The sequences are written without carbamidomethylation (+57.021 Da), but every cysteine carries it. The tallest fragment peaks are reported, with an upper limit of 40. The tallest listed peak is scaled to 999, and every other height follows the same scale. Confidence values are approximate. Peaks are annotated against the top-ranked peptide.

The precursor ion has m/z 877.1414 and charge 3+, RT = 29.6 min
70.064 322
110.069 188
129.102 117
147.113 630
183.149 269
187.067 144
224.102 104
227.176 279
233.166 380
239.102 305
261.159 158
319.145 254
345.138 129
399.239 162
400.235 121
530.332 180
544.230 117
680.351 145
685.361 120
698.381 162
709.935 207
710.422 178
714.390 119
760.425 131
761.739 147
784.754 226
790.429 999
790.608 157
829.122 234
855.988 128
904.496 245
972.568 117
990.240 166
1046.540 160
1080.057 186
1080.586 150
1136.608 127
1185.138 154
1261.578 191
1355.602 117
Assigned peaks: imm P (70.064); imm H (110.069); y1-H2O (129.102); y1 (147.113); a2 (233.166); b2 (261.159); y13++ (709.935); b7-H2O (714.390); y23+++ (790.429); y9 (972.568); y21++ (1080.057); y22++ (1136.608); y23++ (1185.138)
Proposed peptides: {"FLPISSSSAADIPVHIQIDAITALK with a sodium ion in place of a proton (+21.982 Da); the site is not settled": 0.40}
Measured neutral mass: 2628.402 Da

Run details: Enzyme: trypsin. Fragmentation by CID.